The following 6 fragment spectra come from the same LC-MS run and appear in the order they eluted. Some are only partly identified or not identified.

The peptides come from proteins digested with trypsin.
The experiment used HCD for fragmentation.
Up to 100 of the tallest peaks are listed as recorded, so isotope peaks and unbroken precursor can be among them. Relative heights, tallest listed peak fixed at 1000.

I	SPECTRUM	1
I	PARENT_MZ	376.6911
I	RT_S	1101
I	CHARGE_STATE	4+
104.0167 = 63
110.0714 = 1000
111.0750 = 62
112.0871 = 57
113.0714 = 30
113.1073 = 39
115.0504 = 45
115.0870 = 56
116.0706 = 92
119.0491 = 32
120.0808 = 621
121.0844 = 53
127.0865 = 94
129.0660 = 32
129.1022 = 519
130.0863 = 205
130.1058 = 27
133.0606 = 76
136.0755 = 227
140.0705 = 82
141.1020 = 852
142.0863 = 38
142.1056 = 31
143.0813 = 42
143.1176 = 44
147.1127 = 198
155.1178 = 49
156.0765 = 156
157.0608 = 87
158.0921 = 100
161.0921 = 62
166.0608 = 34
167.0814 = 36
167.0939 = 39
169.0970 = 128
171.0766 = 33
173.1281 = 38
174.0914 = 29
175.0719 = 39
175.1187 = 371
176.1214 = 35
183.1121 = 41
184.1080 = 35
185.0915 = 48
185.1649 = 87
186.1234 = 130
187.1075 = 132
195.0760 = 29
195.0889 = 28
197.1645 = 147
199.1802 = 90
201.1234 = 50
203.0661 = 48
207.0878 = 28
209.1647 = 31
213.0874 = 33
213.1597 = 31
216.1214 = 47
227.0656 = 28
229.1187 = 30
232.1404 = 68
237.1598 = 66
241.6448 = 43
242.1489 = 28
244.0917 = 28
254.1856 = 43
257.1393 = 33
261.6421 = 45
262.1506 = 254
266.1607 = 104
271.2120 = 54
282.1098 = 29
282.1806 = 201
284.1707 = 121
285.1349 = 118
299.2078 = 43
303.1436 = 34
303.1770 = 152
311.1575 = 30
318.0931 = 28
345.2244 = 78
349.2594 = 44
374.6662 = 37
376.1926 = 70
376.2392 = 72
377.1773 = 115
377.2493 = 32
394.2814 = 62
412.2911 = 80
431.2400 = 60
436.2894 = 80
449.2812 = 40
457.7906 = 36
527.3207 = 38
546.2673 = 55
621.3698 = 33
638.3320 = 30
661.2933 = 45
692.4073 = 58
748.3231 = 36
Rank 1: [Carbamidomethyl]-KLLDQTSDDFHK
Chance of being right: 60%
Close rivals: K[Carbamidomethyl]LLDQTSDDFHK, 30%
The doubt is over which residue is modified.
Observed mass: 1502.735 Da
Annotation (first sequence): 110.0714 (immonium H), 111.0750 (immonium H iso1), 120.0808 (immonium F), 121.0844 (immonium F iso1), 129.1022 (y1-H2O), 130.0863 (y1-NH3), 130.1058 (y1-H2O iso1), 141.1020 (b2-H2O^2), 147.1127 (y1), 175.0719 (int SD-CO), 186.1234 (b1), 201.1234 (int LD-CO), 203.0661 (int SD), 216.1214 (y3^2), 229.1187 (int LD), 244.0917 (int DQ), 257.1393 (int FH-CO), 266.1607 (y2-H2O), 271.2120 (a2), 282.1806 (b2-NH3), 284.1707 (y2), 285.1349 (int FH), 299.2078 (b2), 318.0931 (int SDD), 374.6662 (y6^2), 394.2814 (b3-H2O), 412.2911 (b3), 431.2400 (y3), 527.3207 (b4), 546.2673 (y4), 661.2933 (y5), 748.3231 (y6)

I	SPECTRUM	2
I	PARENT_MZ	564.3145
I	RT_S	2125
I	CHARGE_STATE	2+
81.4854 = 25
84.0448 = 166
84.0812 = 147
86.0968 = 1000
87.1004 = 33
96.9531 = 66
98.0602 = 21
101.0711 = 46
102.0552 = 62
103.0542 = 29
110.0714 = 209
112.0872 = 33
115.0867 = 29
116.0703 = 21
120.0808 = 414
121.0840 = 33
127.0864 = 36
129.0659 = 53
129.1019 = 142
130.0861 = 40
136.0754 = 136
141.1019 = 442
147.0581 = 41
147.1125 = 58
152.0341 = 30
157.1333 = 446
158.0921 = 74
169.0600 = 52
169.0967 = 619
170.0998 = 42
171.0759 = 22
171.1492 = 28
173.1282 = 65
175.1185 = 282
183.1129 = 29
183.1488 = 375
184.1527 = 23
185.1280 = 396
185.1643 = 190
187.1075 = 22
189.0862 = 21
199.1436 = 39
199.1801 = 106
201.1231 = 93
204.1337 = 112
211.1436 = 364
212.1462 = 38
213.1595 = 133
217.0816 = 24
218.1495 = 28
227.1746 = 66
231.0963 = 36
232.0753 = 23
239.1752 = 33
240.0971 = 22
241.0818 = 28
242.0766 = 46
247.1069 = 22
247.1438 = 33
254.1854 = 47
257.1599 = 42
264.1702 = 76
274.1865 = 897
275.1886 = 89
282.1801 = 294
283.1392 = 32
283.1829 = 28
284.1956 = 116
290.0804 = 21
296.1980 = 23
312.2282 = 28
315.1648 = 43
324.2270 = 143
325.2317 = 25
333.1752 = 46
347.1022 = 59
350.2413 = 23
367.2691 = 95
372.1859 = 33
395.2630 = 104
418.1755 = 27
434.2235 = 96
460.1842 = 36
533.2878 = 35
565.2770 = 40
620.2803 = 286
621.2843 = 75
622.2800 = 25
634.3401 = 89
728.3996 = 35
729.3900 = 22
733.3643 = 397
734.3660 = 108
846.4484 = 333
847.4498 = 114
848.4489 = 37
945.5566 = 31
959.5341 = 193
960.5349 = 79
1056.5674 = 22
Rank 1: APLLLGC[Propionamide]DVR
Chance of being right: 45%
Close rivals: APLLIGC[Propionamide]DVR, 30%
Mass alone cannot separate the I and L versions.
Observed mass: 1126.614 Da
Annotation (first sequence): 86.0968 (immonium L/I), 87.1004 (immonium L/I iso1), 112.0872 (immonium R-NH3), 141.1019 (a2), 158.0921 (y1-NH3), 169.0967 (b2), 170.0998 (b2 iso1), 175.1185 (y1), 183.1488 (int PL-CO), 184.1527 (int PL-CO iso1), 199.1801 (int LL-CO), 211.1436 (int PL), 212.1462 (int PL iso1), 227.1746 (int LL), 232.0753 (int GC[Propionamide]), 254.1854 (a3), 257.1599 (y2-NH3), 264.1702 (b3-H2O), 274.1865 (y2), 275.1886 (y2 iso1), 282.1801 (b3), 283.1829 (b3 iso1), 284.1956 (int LLG), 290.0804 (int C[Propionamide]D), 324.2270 (int PLL), 325.2317 (int PLL iso1), 347.1022 (int GC[Propionamide]D), 367.2691 (a4), 372.1859 (y3-NH3), 395.2630 (b4), 460.1842 (int LGC[Propionamide]D), 620.2803 (y5), 621.2843 (y5 iso1), 733.3643 (y6), 734.3660 (y6 iso1), 846.4484 (y7), 847.4498 (y7 iso1), 848.4489 (y7 iso2), 959.5341 (y8), 960.5349 (y8 iso1)

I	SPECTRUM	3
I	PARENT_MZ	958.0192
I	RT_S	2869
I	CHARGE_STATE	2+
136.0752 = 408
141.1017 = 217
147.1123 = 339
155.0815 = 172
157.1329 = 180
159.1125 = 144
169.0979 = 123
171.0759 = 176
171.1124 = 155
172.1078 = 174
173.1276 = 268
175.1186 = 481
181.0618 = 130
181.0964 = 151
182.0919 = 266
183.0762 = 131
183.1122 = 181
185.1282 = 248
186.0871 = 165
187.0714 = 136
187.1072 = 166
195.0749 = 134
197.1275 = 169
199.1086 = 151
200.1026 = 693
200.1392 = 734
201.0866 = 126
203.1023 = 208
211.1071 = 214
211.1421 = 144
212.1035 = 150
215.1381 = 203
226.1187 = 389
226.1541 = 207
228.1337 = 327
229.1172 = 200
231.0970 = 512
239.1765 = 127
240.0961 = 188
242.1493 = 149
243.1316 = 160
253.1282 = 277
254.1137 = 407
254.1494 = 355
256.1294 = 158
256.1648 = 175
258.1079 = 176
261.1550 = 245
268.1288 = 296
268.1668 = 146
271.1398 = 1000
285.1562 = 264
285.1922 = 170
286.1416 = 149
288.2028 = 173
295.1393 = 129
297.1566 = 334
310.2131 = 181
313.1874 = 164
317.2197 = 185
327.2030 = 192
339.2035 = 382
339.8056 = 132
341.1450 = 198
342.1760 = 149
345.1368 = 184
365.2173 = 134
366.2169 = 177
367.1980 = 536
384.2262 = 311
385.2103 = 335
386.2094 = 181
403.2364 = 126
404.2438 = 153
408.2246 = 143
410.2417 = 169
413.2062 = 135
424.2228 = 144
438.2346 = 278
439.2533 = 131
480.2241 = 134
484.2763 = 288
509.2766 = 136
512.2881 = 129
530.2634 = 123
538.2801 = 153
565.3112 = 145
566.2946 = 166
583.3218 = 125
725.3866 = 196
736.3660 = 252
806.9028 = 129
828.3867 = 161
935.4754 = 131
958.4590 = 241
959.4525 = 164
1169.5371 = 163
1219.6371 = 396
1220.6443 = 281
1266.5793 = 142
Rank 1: QAALAAGIPTSVVC[Carbamidomethyl]TTINK
Chance of being right: 90%
Precursor mass error: -0.3 ppm
Share of listed intensity explained: 38%
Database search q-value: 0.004
Observed mass: 1914.024 Da
Annotation: 147.1123 (y1), 172.1078 (a2), 182.0919 (b2-H2O), 183.0762 (b2-NH3), 200.1026 (b2), 242.1493 (int AGI), 253.1282 (b3-H2O), 254.1137 (b3-NH3), 256.1648 (int AAL), 261.1550 (y2), 268.1288 (int PTS-H2O), 268.1668 (int GIP), 271.1398 (b3), 286.1416 (int PTS), 313.1874 (int LAAG), 327.2030 (int AALA), 339.2035 (int AGIP), 366.2169 (b4-H2O), 367.1980 (b4-NH3), 384.2262 (b4), 385.2103 (int PTSV), 438.2346 (b5-NH3), 484.2763 (int PTSVV), 509.2766 (b6-NH3), 565.3112 (b7-H2O), 566.2946 (b7-NH3), 583.3218 (b7), 736.3660 (y6), 1219.6371 (y11), 1220.6443 (y11 iso1)

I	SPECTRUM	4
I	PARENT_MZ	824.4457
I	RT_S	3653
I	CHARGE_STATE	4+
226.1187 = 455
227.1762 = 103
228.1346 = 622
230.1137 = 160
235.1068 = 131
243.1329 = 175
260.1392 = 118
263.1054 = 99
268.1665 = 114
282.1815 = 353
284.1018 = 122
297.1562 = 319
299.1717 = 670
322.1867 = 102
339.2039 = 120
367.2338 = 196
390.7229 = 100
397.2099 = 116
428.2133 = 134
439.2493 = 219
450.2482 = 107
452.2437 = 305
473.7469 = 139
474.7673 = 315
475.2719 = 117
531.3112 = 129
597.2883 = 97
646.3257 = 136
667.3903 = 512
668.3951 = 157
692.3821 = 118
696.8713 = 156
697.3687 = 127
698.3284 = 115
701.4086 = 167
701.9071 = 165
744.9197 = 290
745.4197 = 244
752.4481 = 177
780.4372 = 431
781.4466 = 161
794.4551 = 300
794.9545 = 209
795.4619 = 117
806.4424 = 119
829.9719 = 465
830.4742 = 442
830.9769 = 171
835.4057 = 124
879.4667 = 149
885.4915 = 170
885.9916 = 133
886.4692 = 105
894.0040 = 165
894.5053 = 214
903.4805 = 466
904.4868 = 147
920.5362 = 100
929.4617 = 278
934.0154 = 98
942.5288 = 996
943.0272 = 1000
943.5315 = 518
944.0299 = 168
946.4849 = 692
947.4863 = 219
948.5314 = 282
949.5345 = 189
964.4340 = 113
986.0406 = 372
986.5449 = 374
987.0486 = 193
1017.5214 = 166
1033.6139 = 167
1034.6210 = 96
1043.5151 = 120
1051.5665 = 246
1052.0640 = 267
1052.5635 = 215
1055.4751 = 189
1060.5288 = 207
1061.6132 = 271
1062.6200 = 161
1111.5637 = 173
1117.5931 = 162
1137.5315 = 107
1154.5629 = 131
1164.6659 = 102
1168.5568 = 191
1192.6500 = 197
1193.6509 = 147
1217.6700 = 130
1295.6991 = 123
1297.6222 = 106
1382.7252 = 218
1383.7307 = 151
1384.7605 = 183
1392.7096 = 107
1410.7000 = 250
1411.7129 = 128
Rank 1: GDRLPLGAPALMMSPQAVSPGLVRPDLLHER via the M+1 peak
Chance of being right: 99%
Share of listed intensity explained: 68%
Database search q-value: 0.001
Observed mass: 3293.754 Da (M+1 peak)
Annotation: 226.1187 (int PQ), 227.1762 (int LL), 268.1665 (int PLG), 282.1815 (int PAL), 297.1562 (int PQA), 299.1717 (int QAV), 339.2039 (int PLGA), 367.2338 (int PGLV), 390.7229 (b8^2), 439.2493 (b9^2), 474.7673 (b10^2), 475.2719 (b10^2 iso1), 531.3112 (b11^2), 667.3903 (y5), 668.3951 (y5 iso1), 692.3821 (b7-NH3), 701.4086 (y12^2), 701.9071 (y12^2 iso1), 744.9197 (y13^2), 745.4197 (y13^2 iso1), 752.4481 (a8), 780.4372 (b8), 781.4466 (b8 iso1), 794.4551 (y14^2), 794.9545 (y14^2 iso1), 795.4619 (y14^2 iso2), 806.4424 (y22^3), 829.9719 (y15^2), 830.4742 (y15^2 iso1), 830.9769 (y15^2 iso2), 879.4667 (y7), 885.4915 (y16-NH3^2), 885.9916 (y16-NH3^2 iso1), 894.0040 (y16^2), 894.5053 (y16^2 iso1), 903.4805 (b18^2), 920.5362 (a10), 934.0154 (y17-NH3^2), 942.5288 (y17^2), 943.0272 (y17^2 iso1), 943.5315 (y17^2 iso2), 944.0299 (y17^2 iso3), 948.5314 (b10), 949.5345 (b10 iso1), 986.0406 (y18^2), 986.5449 (y18^2 iso1), 987.0486 (y18^2 iso2), 1033.6139 (a11), 1034.6210 (a11 iso1), 1051.5665 (y19^2), 1052.0640 (y19^2 iso1), 1052.5635 (y19^2 iso2), 1061.6132 (b11), 1062.6200 (b11 iso1), 1164.6659 (a12), 1192.6500 (b12), 1193.6509 (b12 iso1), 1384.7605 (y12-NH3), 1392.7096 (b14-H2O)

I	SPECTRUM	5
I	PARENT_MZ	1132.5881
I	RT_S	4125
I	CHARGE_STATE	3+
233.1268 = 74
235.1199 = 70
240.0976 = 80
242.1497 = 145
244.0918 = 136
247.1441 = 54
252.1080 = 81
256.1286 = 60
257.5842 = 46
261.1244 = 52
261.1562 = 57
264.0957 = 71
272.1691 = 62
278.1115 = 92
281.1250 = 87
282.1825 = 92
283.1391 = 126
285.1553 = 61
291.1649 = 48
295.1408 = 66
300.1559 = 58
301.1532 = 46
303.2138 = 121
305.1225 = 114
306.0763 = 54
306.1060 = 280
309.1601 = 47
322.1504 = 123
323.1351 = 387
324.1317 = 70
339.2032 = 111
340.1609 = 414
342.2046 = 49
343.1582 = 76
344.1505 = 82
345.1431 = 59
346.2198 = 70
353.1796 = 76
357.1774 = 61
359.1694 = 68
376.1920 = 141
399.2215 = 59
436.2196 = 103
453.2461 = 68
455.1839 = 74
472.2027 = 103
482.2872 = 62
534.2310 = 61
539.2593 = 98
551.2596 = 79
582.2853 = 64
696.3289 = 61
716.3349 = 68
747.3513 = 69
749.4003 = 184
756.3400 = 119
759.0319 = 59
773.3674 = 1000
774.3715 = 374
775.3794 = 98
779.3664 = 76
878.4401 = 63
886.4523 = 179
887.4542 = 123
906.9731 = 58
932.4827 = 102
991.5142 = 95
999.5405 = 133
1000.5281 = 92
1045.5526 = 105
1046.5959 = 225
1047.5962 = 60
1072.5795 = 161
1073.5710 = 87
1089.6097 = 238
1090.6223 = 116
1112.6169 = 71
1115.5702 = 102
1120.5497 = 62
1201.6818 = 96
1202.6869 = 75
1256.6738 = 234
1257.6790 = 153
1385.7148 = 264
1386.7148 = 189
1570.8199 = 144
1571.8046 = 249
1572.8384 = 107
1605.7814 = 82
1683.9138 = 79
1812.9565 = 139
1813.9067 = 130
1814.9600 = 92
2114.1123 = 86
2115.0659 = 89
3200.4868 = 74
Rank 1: NPQLQDLDIFVNSVEIK[Carbamidomethyl]EGSLLLPHYNSR
Chance of being right: 45%
Close rivals: NPQLQDLDIFVNSVEIK[Carbamidomethyl]EGSILLPHYNSR, 45%
Mass alone cannot separate the I and L versions.
Observed mass: 3394.742 Da
Annotation (first sequence): 235.1199 (int PH), 242.1497 (int QL), 244.0918 (int QD), 247.1441 (int FV), 261.1244 (y4-H2O^2), 278.1115 (int YN), 322.1504 (b3-H2O), 323.1351 (b3-NH3), 339.2032 (int PQL), 340.1609 (b3), 342.2046 (int LDI), 357.1774 (int LQD), 359.1694 (y3-NH3), 376.1920 (y3), 436.2196 (b4-NH3), 453.2461 (b4), 472.2027 (int QDLD), 539.2593 (y4), 582.2853 (int PQLQD), 696.3289 (b6), 756.3400 (y6-NH3), 773.3674 (y6), 774.3715 (y6 iso1), 775.3794 (y6 iso2), 886.4523 (y7), 887.4542 (y7 iso1), 906.9731 (y15^2), 991.5142 (y17-NH3^2), 999.5405 (y8), 1112.6169 (y9), 1256.6738 (y11), 1257.6790 (y11 iso1), 1385.7148 (y12), 1386.7148 (y12 iso1), 1570.8199 (y13), 1683.9138 (y14), 1812.9565 (y15)

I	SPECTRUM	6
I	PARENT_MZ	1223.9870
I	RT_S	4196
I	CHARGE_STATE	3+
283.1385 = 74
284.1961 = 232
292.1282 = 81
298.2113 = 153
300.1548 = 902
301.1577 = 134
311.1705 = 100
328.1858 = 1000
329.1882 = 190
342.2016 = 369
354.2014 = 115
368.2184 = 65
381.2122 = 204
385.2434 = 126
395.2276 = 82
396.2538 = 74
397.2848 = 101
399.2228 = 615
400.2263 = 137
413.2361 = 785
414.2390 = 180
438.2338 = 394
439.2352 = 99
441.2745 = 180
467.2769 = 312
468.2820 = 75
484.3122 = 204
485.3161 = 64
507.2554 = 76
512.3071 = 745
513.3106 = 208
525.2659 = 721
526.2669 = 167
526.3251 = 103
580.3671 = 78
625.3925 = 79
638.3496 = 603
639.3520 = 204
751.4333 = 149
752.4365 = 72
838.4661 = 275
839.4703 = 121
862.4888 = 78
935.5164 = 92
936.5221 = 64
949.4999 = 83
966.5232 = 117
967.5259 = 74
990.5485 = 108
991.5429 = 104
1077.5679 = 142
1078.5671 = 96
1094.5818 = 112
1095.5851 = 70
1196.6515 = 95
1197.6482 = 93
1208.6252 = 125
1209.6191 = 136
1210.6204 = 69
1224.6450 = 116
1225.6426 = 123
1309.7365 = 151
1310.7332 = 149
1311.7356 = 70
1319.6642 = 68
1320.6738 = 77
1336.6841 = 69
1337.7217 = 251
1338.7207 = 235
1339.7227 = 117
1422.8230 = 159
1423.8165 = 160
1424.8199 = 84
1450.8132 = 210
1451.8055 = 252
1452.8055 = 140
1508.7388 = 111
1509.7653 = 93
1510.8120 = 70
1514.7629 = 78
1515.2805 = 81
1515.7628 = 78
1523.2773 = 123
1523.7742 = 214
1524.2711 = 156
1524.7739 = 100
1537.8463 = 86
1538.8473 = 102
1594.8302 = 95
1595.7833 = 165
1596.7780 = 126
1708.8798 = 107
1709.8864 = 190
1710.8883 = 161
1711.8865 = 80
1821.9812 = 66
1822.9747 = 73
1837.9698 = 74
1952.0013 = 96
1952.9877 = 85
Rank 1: VLDLAIPVNRPGQIQSFLLSGN[Deamidated]QNQQSILSGFSK
Chance of being right: 45%
Close rivals: VLDLAIPVNRPGQLQSFLLSGN[Deamidated]QNQQSILSGFSK, 45%
Mass alone cannot separate the I and L versions.
Observed mass: 3668.939 Da
Annotation (first sequence): 283.1385 (int PGQ), 292.1282 (int SGF), 298.2113 (int LAI), 300.1548 (int DLA), 301.1577 (int DLA iso1), 311.1705 (int PVN), 328.1858 (b3), 329.1882 (b3 iso1), 342.2016 (int LDL), 381.2122 (y3), 413.2361 (int LDLA), 414.2390 (int LDLA iso1), 438.2338 (y4), 439.2352 (y4 iso1), 441.2745 (b4), 484.3122 (a5), 485.3161 (a5 iso1), 507.2554 (y5-H2O), 512.3071 (b5), 513.3106 (b5 iso1), 525.2659 (y5), 526.2669 (y5 iso1), 625.3925 (b6), 638.3496 (y6), 639.3520 (y6 iso1), 751.4333 (y7), 752.4365 (y7 iso1), 838.4661 (y8), 839.4703 (y8 iso1), 949.4999 (y9-NH3), 966.5232 (y9), 967.5259 (y9 iso1), 1094.5818 (y10), 1095.5851 (y10 iso1), 1208.6252 (y11), 1209.6191 (y11 iso1), 1210.6204 (y11 iso2), 1319.6642 (y12-NH3), 1320.6738 (y12-NH3 iso1), 1336.6841 (y12), 1508.7388 (y14), 1514.7629 (y28-NH3^2), 1523.2773 (y28^2), 1523.7742 (y28^2 iso1), 1524.2711 (y28^2 iso2), 1524.7739 (y28^2 iso3)